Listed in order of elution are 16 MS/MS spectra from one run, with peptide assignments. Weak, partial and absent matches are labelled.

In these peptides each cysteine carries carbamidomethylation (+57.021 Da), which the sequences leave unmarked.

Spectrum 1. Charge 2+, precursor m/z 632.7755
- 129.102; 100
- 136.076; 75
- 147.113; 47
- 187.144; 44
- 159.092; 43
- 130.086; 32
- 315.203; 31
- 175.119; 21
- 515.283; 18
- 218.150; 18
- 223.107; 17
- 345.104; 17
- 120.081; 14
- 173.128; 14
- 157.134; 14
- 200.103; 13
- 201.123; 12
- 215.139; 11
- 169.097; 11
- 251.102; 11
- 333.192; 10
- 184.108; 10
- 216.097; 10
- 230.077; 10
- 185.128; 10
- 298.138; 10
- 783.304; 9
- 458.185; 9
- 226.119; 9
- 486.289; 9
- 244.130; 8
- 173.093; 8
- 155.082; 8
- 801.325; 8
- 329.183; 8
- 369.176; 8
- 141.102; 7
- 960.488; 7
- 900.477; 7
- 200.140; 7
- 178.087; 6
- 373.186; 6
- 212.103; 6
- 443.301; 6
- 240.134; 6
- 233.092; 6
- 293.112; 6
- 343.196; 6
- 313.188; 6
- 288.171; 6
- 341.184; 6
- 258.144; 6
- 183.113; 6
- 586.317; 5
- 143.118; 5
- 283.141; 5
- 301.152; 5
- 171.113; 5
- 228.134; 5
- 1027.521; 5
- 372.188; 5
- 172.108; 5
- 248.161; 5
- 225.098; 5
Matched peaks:
y1-H2O 129.102
y1-NH3 130.086
imm Y 136.076
y1 147.113
imm W 159.092
a2 184.108
b2 212.103
y2 333.192
b7-H2O 783.304
b7 801.325
Peptide matches:
* [+26.0157]-NADHSYSMWK (0.35)

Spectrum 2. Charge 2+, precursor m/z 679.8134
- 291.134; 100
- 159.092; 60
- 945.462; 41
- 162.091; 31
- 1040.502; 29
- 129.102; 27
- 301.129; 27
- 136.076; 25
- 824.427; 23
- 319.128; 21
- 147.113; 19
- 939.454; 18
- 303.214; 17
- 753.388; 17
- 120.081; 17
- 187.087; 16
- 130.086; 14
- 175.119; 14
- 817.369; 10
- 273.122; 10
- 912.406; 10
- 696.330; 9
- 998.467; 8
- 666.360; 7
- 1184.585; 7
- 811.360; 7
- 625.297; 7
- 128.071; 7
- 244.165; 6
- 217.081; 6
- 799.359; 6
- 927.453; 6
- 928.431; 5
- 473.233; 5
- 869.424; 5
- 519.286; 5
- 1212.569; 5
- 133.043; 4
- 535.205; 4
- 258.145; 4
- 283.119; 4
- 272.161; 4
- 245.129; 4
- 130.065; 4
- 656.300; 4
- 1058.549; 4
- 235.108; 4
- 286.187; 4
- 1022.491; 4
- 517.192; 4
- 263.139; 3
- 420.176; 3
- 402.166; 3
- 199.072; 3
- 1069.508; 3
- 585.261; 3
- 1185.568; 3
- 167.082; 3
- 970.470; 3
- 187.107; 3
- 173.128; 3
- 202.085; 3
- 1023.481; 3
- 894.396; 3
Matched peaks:
imm F 120.081
a1 128.071
y1-H2O 129.102
y1-NH3 130.086
imm Y 136.076
y1 147.113
TD-H2O internal 199.072
TD internal 217.081
SF internal 235.108
y2-NH3 286.187
a2 291.134
y2 303.214
b2 319.128
b3-H2O 402.166
b3 420.176
b4-H2O 517.192
y4 519.286
b4 535.205
y5 666.360
y6 753.388
y7 824.427
y8 939.454
y9-H2O 1022.491
y9-NH3 1023.481
y9 1040.502
Peptide matches:
* [+26.0157]-EYTDASFTDRK (0.85)

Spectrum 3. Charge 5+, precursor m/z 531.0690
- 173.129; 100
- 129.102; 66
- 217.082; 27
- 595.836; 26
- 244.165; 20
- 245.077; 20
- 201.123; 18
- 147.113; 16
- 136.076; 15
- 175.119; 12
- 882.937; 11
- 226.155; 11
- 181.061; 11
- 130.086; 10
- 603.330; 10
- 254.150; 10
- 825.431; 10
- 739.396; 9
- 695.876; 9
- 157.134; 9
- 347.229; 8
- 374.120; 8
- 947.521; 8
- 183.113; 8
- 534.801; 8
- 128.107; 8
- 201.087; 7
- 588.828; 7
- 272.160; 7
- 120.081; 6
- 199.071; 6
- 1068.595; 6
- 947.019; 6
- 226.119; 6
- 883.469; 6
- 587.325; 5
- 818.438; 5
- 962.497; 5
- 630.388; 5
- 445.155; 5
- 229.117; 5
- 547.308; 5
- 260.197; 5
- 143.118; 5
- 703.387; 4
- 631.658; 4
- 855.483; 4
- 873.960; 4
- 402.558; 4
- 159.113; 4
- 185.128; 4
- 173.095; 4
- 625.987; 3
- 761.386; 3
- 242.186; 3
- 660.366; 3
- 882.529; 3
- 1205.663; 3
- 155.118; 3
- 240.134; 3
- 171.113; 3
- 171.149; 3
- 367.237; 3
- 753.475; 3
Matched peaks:
y1-H2O 129.102
y1-NH3 130.086
y1 147.113
a2 173.129
b2-H2O 183.113
b2 201.123
y2-H2O 226.155
y2 244.165
DEE internal 374.120
y9(3+) 402.558
DEEA internal 445.155
y8(2+) 534.801
y9(2+) 603.330
y15(3+) 631.658
y11(2+) 703.387
y6 753.475
y14(2+) 882.937
y8 1068.595
y9 1205.663
Peptide matches:
* SLDEEAIKEDDSIHWERPQKPK isolated at M+1 (0.90)

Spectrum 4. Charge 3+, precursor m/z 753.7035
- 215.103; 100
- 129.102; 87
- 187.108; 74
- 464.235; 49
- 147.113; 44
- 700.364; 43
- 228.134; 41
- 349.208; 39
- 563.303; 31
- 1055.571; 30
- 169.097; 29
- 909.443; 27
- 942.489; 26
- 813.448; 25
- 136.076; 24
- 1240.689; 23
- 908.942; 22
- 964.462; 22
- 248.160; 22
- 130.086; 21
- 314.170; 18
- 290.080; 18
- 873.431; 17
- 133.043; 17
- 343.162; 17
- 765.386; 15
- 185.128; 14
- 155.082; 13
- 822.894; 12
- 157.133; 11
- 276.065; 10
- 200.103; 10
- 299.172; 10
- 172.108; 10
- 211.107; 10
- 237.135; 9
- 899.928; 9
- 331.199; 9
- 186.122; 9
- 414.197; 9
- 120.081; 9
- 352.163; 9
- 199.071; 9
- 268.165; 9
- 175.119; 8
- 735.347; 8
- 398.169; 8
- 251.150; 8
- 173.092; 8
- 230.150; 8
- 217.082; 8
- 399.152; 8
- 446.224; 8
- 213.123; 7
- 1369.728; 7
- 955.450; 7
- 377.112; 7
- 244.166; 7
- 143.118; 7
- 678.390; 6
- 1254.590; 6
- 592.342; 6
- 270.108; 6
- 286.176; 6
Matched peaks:
y1-H2O 129.102
y1-NH3 130.086
imm C(cam) 133.043
y1 147.113
AT-H2O internal 155.082
QA-CO internal 172.108
AT internal 173.092
GK internal 186.122
a2 187.108
TD-H2O internal 199.071
QA internal 200.103
b2 215.103
TD internal 217.082
VQ internal 228.134
y2-H2O 230.150
HV internal 237.135
y2 248.160
LH internal 251.150
DC internal 276.065
a3 286.176
CE internal 290.080
VQA internal 299.172
b3 314.170
y3-H2O 331.199
DVQ internal 343.162
y3 349.208
HVD internal 352.163
TDC internal 377.112
DVQA internal 414.197
y4-H2O 446.224
y4 464.235
y5 563.303
y10(2+) 592.342
y6 700.364
y13(2+) 765.386
y7 813.448
y14(2+) 822.894
y15(2+) 873.431
y16-H2O(2+) 899.928
y16(2+) 908.942
y16(2+) M+1 909.443
y8 942.489
b17(2+) 955.450
y17-NH3(2+) 964.462
y9 1055.571
y11 1240.689
y12 1369.728
Peptide matches:
* VDVQATDCEGKLELHVDTTK isolated at M+1 (0.99)

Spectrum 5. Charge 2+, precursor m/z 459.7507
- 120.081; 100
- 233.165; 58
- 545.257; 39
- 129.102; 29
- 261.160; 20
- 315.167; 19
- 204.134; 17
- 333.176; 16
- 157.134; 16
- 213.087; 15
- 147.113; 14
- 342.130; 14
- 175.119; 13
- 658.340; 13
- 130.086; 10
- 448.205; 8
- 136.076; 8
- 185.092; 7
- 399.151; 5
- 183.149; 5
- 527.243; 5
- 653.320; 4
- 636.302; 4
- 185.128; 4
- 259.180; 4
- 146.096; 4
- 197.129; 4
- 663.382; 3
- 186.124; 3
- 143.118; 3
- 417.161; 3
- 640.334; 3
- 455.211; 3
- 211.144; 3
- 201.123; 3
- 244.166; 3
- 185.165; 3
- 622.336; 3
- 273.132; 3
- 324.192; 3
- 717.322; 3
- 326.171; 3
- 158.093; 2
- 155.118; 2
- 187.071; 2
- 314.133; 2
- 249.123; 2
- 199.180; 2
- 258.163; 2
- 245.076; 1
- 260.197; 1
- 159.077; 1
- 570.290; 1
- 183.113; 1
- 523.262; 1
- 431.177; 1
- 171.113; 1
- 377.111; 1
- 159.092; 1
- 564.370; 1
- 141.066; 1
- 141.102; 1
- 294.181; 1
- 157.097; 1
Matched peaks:
imm F 120.081
y1-H2O 129.102
y1-NH3 130.086
y1 147.113
EG-CO internal 159.077
LP-CO internal 183.149
PD-CO internal 185.092
y2-H2O 186.124
EG internal 187.071
y2 204.134
LP internal 211.144
PD internal 213.087
a2 233.165
DE internal 245.076
b2 261.160
y5(2+) 273.132
y3-H2O 315.167
LPD internal 326.171
y3 333.176
PDE internal 342.130
PDEG internal 399.151
y4-NH3 431.177
y4 448.205
LPDE internal 455.211
y5-H2O 527.243
y5 545.257
y6-H2O 640.334
y6 658.340
Peptide matches:
* FLLPDEGK (0.50)
* FILPDEGK (0.50)
Leucine and isoleucine cannot be told apart here.

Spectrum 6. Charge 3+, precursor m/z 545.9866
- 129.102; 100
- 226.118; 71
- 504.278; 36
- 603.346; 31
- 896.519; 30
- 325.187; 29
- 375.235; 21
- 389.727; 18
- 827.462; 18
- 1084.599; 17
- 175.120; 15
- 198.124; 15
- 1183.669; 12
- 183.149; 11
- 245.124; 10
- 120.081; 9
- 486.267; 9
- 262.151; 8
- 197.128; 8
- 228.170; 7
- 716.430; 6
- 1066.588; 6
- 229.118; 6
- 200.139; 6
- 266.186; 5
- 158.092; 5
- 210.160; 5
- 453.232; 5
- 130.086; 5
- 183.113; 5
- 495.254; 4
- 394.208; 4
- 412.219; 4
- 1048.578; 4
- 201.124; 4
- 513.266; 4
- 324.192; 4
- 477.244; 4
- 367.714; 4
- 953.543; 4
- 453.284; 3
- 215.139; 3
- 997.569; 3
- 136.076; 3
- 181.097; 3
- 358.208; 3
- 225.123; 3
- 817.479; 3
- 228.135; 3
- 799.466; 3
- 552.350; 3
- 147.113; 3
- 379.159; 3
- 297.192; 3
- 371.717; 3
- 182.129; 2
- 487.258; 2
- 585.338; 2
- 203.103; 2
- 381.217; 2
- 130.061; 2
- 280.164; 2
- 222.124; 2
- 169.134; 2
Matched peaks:
y1-NH3 158.092
y1 175.120
b2-H2O 210.160
b2 228.170
y2-NH3 245.124
y2 262.151
VPQ internal 325.187
y3-NH3 358.208
y3 375.235
PQVS internal 412.219
b4 453.284
y4-H2O 486.267
y4 504.278
PQVST internal 513.266
b5 552.350
y5-H2O 585.338
y5 603.346
y6 716.430
y7 799.466
y8 896.519
y9 997.569
y10-H2O 1066.588
y10 1084.599
y11 1183.669
Peptide matches:
* KVPQVSTPT[-18.0106]LVEISR (0.65)
* KVPQVST[-18.0106]PTLVEISR (0.20)
The site of the modification is ambiguous.

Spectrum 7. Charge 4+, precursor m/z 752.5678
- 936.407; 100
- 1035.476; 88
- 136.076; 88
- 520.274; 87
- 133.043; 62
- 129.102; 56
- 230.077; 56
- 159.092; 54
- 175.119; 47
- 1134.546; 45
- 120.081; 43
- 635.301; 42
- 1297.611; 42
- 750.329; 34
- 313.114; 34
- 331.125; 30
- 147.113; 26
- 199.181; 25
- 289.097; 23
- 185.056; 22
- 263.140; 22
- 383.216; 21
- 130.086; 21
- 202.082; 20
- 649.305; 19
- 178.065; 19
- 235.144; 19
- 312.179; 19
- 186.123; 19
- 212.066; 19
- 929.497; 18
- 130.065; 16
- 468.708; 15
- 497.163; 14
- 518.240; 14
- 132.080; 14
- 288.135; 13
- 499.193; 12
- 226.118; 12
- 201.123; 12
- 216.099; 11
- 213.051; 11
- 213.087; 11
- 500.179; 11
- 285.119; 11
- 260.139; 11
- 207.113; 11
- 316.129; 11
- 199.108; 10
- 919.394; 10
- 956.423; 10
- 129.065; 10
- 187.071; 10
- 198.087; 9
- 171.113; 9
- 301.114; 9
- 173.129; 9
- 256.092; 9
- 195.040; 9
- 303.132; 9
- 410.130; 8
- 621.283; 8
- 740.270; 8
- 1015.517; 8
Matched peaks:
imm C(cam) 133.043
imm Y 136.076
imm W 159.092
y1 175.119
NT-H2O internal 198.087
a2 202.082
b2-H2O 212.066
b2-NH3 213.051
NT internal 216.099
b2 230.077
VY-CO internal 235.144
TW-CO internal 260.139
VY internal 263.140
TW internal 288.135
CQ internal 289.097
QGD internal 301.114
a3 303.132
y2 312.179
b3-H2O 313.114
WE internal 316.129
b3 331.125
y3 383.216
y7(2+) 468.708
b4-H2O 499.193
b4-NH3 500.179
y8(2+) 518.240
y4 520.274
y5 635.301
y10(2+) 649.305
y6 750.329
y7 936.407
y8 1035.476
y9 1134.546
y10 1297.611
Peptide matches:
* DNTWENSACQGDSGSVYVVWDDHAHR isolated at M+2 (0.75)
* DNTWEN[+0.9840]SACQGDSGSVYVVWDDHAHR isolated at M+1 (0.10)
The 1 Da shift has two readings: isotope or deamidation.

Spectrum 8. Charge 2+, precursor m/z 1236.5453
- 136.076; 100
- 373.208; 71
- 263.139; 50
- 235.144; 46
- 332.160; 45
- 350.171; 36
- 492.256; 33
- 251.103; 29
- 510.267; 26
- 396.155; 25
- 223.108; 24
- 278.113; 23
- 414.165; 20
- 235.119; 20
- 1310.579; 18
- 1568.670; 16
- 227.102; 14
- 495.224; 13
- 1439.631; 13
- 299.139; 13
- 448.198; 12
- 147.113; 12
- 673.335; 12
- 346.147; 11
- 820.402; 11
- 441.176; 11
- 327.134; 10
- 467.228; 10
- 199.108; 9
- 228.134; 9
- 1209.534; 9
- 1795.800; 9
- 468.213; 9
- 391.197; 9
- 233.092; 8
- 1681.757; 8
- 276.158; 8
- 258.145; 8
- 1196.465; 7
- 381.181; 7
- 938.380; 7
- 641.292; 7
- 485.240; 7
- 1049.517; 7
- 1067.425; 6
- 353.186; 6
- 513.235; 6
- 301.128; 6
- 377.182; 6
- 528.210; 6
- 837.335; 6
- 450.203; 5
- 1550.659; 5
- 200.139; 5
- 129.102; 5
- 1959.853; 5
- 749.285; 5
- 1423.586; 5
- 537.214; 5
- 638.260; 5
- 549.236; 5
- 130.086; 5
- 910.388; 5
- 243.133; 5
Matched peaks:
y1-H2O 129.102
y1-NH3 130.086
imm Y 136.076
y1 147.113
PE-CO internal 199.108
NL-CO internal 200.139
YS-CO internal 223.108
PE internal 227.102
NL internal 228.134
YS-H2O internal 233.092
HP internal 235.119
a2 235.144
LE internal 243.133
YS internal 251.103
y2-H2O 258.145
b2 263.139
y2 276.158
YN internal 278.113
YY-CO internal 299.139
YH internal 301.128
YY internal 327.134
b3-H2O 332.160
b3 350.171
y3 373.208
TQF internal 377.182
YNL internal 391.197
YSY-H2O internal 396.155
YSY internal 414.165
YYN internal 441.176
FYH internal 448.198
a4 485.240
y4-H2O 492.256
b4-H2O 495.224
y4 510.267
b4 513.235
SYYN internal 528.210
CTQF internal 537.214
y5 673.335
y6 820.402
y8 1049.517
y9 1209.534
y10 1310.579
y11 1439.631
y12-H2O 1550.659
y12 1568.670
y13 1681.757
y14 1795.800
Peptide matches:
* VYSYYNLEETCTQFYHPEK isolated at M+1 (0.95)

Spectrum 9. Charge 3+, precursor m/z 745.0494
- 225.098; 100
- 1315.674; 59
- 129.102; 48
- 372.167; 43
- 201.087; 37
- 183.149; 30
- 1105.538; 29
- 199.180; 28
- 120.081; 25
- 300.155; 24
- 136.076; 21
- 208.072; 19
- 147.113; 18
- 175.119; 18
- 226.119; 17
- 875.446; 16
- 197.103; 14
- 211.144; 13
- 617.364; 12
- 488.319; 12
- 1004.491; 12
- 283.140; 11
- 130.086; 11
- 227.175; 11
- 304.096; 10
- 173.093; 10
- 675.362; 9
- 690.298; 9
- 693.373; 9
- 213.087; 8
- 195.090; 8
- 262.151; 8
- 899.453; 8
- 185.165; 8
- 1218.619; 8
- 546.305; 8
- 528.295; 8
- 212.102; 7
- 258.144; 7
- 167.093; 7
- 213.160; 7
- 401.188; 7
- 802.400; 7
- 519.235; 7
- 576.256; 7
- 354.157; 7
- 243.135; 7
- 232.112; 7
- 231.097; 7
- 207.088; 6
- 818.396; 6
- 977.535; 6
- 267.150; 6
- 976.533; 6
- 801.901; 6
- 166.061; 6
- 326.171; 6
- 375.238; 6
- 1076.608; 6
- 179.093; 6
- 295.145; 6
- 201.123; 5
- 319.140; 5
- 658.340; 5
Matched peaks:
imm F 120.081
y1 175.119
PL-CO internal 183.149
a2 197.103
LL-CO internal 199.180
LS internal 201.123
b2-H2O 207.088
PL internal 211.144
TE-H2O internal 213.087
b2 225.098
LL internal 227.175
TE internal 231.097
EL internal 243.135
y2 262.151
FF-CO internal 267.150
FF internal 295.145
FGN internal 319.140
b3-H2O 354.157
b3 372.167
y3 375.238
b7-NH3(2+) 401.188
y4 488.319
b4 519.235
b5 576.256
y5 617.364
y11(2+) 658.340
b6 690.298
b7 818.396
y7 875.446
b8-H2O 899.453
y8 1004.491
y9 1105.538
y10 1218.619
y11 1315.674
Peptide matches:
* SHFFGNKVPLTEEEELLSR isolated at M+1 (0.99)

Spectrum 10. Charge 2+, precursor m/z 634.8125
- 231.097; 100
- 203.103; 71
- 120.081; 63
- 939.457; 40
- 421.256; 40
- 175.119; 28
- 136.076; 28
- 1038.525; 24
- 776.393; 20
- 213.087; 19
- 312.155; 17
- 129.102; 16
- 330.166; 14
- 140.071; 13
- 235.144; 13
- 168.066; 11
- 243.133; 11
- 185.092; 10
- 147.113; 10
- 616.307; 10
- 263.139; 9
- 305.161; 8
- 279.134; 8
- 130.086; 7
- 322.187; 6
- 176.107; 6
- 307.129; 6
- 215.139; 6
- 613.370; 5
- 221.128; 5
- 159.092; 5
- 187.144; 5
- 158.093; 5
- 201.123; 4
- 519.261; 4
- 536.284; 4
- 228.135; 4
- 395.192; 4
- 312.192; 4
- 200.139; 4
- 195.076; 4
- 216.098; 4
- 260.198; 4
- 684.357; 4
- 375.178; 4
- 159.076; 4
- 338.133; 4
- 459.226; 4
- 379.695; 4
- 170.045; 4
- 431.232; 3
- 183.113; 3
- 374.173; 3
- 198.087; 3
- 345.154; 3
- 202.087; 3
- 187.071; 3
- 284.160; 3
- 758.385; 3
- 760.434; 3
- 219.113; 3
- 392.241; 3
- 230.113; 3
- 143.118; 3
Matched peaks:
imm F 120.081
imm Y 136.076
y1-NH3 158.093
y1 175.119
a2 203.103
b2-H2O 213.087
b2 231.097
VY-CO internal 235.144
VY internal 263.139
YE[+14.0157]-CO internal 279.134
y2-NH3 305.161
YE[+14.0157] internal 307.129
b3-H2O 312.155
y2 322.187
b3 330.166
y6-H2O(2+) 379.695
y3 421.256
PDVF internal 459.226
y4-NH3 519.261
y4 536.284
y5-NH3 616.307
y6-H2O 758.385
y6 776.393
y7 939.457
y8 1038.525
Peptide matches:
* TEVYE[+14.0157]PDVFR (0.90)

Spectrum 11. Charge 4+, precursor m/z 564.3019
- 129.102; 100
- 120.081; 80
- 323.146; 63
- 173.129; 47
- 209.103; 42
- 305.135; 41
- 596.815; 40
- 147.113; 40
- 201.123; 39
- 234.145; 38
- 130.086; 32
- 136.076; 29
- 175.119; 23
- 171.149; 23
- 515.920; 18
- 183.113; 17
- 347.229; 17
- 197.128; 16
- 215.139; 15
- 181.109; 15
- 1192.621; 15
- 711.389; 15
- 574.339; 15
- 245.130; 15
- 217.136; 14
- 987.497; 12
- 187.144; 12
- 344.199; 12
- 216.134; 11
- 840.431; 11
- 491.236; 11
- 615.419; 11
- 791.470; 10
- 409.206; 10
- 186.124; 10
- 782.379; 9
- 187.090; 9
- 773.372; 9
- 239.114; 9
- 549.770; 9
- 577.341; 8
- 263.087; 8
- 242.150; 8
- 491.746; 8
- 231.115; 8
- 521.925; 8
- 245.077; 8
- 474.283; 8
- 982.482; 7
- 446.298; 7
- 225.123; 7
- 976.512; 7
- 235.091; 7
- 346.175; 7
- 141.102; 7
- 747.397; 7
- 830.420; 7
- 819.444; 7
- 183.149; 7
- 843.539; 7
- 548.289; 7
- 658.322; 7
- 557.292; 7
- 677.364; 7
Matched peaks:
imm F 120.081
y1-H2O 129.102
y1-NH3 130.086
y1 147.113
LS-CO internal 173.129
a2 181.109
LS-H2O internal 183.113
LS internal 201.123
b2 209.103
y4-NH3(2+) 215.139
y2-H2O 216.134
IM-CO internal 217.136
MV internal 231.115
y2 234.145
TH internal 239.114
DE internal 245.077
IM internal 245.130
b3-H2O 305.135
b3 323.146
IMV internal 344.199
y3 347.229
y4 446.298
b5 491.236
b14(3+) 521.925
y5 577.341
b12(2+) 658.322
b14-H2O(2+) 773.372
b14(2+) 782.379
y7 791.470
Peptide matches:
* HANPATKDEITHFTIMVLSK isolated at M+1 (0.90)

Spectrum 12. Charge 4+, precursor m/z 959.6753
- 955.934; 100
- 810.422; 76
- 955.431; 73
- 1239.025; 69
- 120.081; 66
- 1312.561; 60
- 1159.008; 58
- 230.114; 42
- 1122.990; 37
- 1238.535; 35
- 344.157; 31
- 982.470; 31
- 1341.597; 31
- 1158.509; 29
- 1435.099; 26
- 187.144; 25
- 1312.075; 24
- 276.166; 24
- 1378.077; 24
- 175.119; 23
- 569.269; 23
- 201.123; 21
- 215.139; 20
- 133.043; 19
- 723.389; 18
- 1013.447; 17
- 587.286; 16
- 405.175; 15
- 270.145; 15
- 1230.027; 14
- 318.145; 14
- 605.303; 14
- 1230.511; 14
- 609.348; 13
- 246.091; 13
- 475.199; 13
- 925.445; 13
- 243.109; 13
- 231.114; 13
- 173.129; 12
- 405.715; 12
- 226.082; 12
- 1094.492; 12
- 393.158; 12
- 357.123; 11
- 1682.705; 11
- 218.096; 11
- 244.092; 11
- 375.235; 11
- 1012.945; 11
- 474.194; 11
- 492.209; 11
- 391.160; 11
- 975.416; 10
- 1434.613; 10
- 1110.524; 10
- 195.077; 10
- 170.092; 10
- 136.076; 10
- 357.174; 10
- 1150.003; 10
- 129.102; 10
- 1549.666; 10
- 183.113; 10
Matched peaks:
imm F 120.081
imm C(cam) 133.043
imm Y 136.076
a2 173.129
y1 175.119
b2-H2O 183.113
TI-CO internal 187.144
b2 201.123
TI internal 215.139
NM-CO internal 218.096
TQ internal 230.114
QN internal 243.109
NM internal 246.091
b3-H2O 270.145
y2 276.166
TQN internal 344.157
b4-H2O 357.174
y3 375.235
NMF internal 393.158
y8(2+) 405.715
TQNM internal 475.199
y5 609.348
y7 723.389
y8 810.422
y9 925.445
y18(2+) 955.431
y18(2+) M+1 955.934
y10 982.470
y19(2+) 1012.945
y19(2+) M+1 1013.447
y20(2+) 1094.492
y11 1110.524
y21(2+) 1122.990
y22-NH3(2+) 1150.003
y22(2+) 1158.509
y22(2+) M+1 1159.008
y23(2+) 1238.535
y13 1341.597
y26(2+) 1434.613
y16 1682.705
Peptide matches:
* LSSSFTITQNMFCAGYDARPEDACQGDSGGPHVTR isolated at M+3 (0.75)
* LSSSFTITQN[+0.9840]MFCAGYDARPEDACQGDSGGPHVTR isolated at M+2 (0.20)
The 1 Da shift has two readings: isotope or deamidation.

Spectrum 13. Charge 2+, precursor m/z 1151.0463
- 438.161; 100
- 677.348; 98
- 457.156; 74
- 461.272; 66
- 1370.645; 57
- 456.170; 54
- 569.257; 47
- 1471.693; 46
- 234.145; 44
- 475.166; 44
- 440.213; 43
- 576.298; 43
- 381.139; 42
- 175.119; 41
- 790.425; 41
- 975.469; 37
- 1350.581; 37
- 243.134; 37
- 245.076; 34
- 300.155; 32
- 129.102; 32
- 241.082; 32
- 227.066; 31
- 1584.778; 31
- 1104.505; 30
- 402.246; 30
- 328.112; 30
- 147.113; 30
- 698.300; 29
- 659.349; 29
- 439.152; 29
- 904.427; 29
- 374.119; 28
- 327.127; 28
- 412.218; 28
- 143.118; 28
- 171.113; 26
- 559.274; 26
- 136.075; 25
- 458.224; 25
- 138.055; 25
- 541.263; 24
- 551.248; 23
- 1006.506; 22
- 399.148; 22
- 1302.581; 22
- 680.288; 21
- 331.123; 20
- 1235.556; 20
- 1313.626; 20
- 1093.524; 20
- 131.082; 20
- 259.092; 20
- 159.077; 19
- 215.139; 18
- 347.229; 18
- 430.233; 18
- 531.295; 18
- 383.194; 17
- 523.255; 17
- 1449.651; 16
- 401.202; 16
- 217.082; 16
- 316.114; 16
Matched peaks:
y1-H2O 129.102
GT-CO internal 131.082
imm Y 136.075
GL-CO internal 143.118
y1 147.113
GT internal 159.077
GL internal 171.113
LT internal 215.139
SE internal 217.082
y2 234.145
b2-H2O 241.082
LE internal 243.134
b2 259.092
GLE internal 300.155
b3 316.114
TN[+0.9840]N internal 331.123
y3 347.229
b4-H2O 399.148
TGLE internal 401.202
b5-H2O 456.170
y4 461.272
y5-NH3 559.274
b6-H2O 569.257
y5 576.298
y6 677.348
b7-H2O 698.300
y7 790.425
y9 1006.506
y12 1313.626
y13 1370.645
y14 1471.693
y15 1584.778
Peptide matches:
* EEGTGLELTGYGSSEITN[+0.9840]NLSK isolated at M+1 (0.85)

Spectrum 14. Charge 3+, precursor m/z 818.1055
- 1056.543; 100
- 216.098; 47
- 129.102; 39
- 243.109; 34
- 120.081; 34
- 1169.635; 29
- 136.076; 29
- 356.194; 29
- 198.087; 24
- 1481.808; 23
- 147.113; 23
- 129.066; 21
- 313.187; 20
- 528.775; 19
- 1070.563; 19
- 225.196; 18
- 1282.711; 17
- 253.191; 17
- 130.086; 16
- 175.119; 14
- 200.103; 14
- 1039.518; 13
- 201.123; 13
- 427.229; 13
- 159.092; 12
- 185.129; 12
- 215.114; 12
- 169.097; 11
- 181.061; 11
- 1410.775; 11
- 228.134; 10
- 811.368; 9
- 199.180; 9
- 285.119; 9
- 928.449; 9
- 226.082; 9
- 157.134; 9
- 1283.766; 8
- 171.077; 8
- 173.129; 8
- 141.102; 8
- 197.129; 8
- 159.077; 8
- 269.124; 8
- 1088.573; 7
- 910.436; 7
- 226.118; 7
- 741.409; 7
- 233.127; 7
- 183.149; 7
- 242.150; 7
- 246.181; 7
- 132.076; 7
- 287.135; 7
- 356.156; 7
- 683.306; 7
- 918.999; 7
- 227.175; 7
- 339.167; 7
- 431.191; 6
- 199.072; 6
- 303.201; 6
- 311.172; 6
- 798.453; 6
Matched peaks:
b2 129.066
y1-H2O 129.102
y1-NH3 130.086
y1 147.113
b3-H2O 198.087
b3 216.098
y2 246.181
ASQ-H2O internal 269.124
ASQ internal 287.135
QIA internal 313.187
INQ internal 356.194
AINQ internal 427.229
b5 431.191
y9(2+) 528.775
PGERNE internal 683.306
y13(2+) 741.409
y16(2+) 918.999
y9 1056.543
y10 1169.635
y11 1282.711
y12 1410.775
y13 1481.808
Peptide matches:
* GASQSAINQIAQLLPGERNEQVK isolated at M+1 (0.98)

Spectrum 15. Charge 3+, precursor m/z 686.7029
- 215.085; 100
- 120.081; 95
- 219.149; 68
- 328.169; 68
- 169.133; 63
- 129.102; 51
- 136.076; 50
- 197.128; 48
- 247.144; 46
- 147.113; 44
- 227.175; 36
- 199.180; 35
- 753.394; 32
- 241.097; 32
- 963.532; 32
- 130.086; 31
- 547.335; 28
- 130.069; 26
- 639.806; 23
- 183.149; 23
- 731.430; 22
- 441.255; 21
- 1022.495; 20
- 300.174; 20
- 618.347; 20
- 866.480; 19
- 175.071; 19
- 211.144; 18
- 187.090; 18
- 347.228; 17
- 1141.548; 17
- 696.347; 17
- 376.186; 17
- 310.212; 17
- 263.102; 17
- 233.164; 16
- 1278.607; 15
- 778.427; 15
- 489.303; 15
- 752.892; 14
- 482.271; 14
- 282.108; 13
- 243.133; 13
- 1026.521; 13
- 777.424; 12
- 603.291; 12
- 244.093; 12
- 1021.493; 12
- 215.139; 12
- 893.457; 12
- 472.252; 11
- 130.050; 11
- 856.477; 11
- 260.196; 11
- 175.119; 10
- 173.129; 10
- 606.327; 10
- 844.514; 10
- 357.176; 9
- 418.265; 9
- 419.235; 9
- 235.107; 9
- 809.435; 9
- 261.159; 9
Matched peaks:
imm F 120.081
y1-H2O 129.102
a1 130.069
y1-NH3 130.086
y1 147.113
a2 187.090
b2 215.085
a3 300.174
b3 328.169
b4 441.255
y11(2+) 639.806
y12(2+) 696.347
y13(2+) 752.892
y14(2+) 809.435
y9 1026.521
y10 1141.548
y11 1278.607
Peptide matches:
* [+26.0157]-MGLLLLLHDTDRFSSSVK (0.85)

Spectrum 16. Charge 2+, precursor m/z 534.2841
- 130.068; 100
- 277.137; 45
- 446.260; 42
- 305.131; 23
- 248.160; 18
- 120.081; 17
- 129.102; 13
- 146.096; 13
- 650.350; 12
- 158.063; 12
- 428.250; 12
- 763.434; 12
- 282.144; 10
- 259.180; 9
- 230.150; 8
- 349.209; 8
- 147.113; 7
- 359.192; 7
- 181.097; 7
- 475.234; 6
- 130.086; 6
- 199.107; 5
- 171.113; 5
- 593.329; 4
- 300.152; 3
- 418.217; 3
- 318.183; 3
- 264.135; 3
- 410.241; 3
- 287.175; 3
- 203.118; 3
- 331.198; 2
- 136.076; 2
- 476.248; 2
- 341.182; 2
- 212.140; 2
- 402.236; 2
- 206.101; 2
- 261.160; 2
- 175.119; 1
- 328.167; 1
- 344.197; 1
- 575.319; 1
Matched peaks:
imm F 120.081
y1-H2O 129.102
a1 130.068
y1-NH3 130.086
y1 147.113
b1 158.063
LG internal 171.113
PT-H2O internal 181.097
PT internal 199.107
y2-H2O 230.150
y2 248.160
FL internal 261.160
a2 277.137
b2 305.131
FLG internal 318.183
y3-H2O 331.198
y3 349.209
b3 418.217
y4-H2O 428.250
y4 446.260
b4 475.234
y5-H2O 575.319
y5 593.329
y6 650.350
y7 763.434
Peptide matches:
* [+26.0157]-MFLGFPTTK (0.90)

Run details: Digestion enzyme: trypsin. Spectrometer: Q Exactive.